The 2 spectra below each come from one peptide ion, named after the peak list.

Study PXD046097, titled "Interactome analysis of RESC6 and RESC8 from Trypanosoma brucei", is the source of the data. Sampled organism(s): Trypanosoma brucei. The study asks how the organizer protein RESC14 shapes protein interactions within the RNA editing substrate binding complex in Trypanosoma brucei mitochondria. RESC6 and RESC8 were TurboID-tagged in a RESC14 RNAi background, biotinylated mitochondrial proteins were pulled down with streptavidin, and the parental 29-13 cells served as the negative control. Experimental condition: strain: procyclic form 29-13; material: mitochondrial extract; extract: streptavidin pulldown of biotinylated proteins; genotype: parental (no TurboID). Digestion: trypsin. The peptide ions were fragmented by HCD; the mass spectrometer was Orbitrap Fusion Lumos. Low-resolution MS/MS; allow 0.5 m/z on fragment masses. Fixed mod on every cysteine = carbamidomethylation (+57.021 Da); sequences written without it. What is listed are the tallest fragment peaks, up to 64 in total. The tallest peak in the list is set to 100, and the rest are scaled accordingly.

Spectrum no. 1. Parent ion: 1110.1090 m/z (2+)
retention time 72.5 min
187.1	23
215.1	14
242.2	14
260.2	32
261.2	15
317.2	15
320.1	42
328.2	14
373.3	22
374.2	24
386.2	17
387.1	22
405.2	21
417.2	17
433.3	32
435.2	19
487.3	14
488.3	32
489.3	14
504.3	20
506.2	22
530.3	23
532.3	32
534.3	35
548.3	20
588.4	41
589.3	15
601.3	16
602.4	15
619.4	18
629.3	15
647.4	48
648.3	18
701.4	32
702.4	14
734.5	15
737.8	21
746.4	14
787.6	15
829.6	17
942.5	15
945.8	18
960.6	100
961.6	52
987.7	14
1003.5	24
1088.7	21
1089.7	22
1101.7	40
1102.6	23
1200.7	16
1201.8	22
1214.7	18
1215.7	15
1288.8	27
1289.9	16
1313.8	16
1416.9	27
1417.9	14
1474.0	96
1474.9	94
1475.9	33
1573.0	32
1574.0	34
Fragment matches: y(2) +IK (260.2) | y(3) +I (373.3) | y(4) +D (488.3) | y(6) +FV (734.5) | y(8) +PE (960.6) | y(9) +K (1088.7) | y(10) +L (1201.8) | y(11) +S (1288.8) | y(13) +GA (1416.9) | y(14) +G (1474.0) | y(15) +V (1573.0) | y(18)²⁺ +GFL (945.8) | b(2) +DV (215.1) | b(4) +N(+0.98)G (387.1) | b(5) +F (534.3) | b(6) +L (647.4) | b(7) +V (746.4) | y(2)-H2O (242.2) | y(8)-H2O (942.5) | b(6)-H2O (629.3) | a(2) (187.1) | a(5) (506.2) | a(6) (619.4) | y(4) 13C (489.3) | b(6) 13C (648.3) | y(8) 13C (961.6) | y(11) 13C (1289.9) | y(13) 13C (1417.9) | y(14) 13C (1474.9) | y(15) 13C (1574.0)
Putative peptide: DVN(+0.98)GFLVGGASLKPEFVDIIK (confidence 0.95)
PTMs: deamidation on N3 | Protein match: Triosephosphate isomerase, glycosomal (P04789) | Residues the ladder does not order: D1-V2, G9-A10, P14-E15, F16-V17, I20-K21

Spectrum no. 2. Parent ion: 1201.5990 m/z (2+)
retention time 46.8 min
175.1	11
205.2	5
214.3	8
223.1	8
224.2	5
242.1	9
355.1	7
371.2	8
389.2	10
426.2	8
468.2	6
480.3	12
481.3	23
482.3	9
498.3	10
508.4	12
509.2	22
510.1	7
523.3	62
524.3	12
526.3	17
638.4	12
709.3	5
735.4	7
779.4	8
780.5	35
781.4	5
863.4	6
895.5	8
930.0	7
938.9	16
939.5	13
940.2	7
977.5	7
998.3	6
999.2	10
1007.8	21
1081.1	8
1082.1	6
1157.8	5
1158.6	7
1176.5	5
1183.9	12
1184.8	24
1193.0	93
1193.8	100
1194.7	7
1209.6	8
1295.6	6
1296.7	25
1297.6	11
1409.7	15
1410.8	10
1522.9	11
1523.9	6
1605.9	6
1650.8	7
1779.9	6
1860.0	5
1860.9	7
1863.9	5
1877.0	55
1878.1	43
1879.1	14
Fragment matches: y(1) +R (175.1) | y(4) +NYA (523.3) | y(5) +N(+0.98) (638.4) | y(6) +A (709.3) | y(7) +A (780.5) | y(8) +D (895.5) | y(11) +GKE (1209.6) | y(12) +S (1296.7) | y(13) +I (1409.7) | y(14) +L (1522.9) | y(15) +Q (1650.8) | y(16) +E (1779.9) | y(17) +P (1877.0) | y(17)²⁺ (938.9) | y(18)²⁺ +H (1007.8) | y(19)²⁺ +F (1081.1) | b(2) +QL (242.1) | b(3) +F (389.2) | b(4) +H (526.3) | b(10) (1193.8) | y(17)-NH3 (1860.0) | b(3)-H2O (371.2) | b(4)-H2O (508.4) | b(4)-NH3 (509.2) | b(6)-NH3 (735.4) | b(7)-NH3 (863.4) | b(10)-NH3 (1176.5) | b(14)-NH3 (1605.9) | a(2) (214.3) | a(4) (498.3) | precursor-H2O²⁺ (1193.0) | b(4)-NH3 13C (510.1) | y(4) 13C (524.3) | y(7) 13C (781.4) | b(10) 13C (1194.7) | y(12) 13C (1297.6) | y(13) 13C (1410.8) | y(14) 13C (1523.9) | y(17)-NH3 13C (1860.9) | y(17) 13C (1878.1)
Putative peptide: QLFHPEQLISGKEDAAN(+0.98)NYAR (confidence 0.85); or QLFHPEQLISGKEDAANN(+0.98)YAR (confidence 0.10)
PTMs: deamidation on N17 | Protein match: Tubulin alpha chain (TB927.1.2340, Q4GYY5) | Residues the ladder does not order: Q1-L2, G11-E13, N18-A20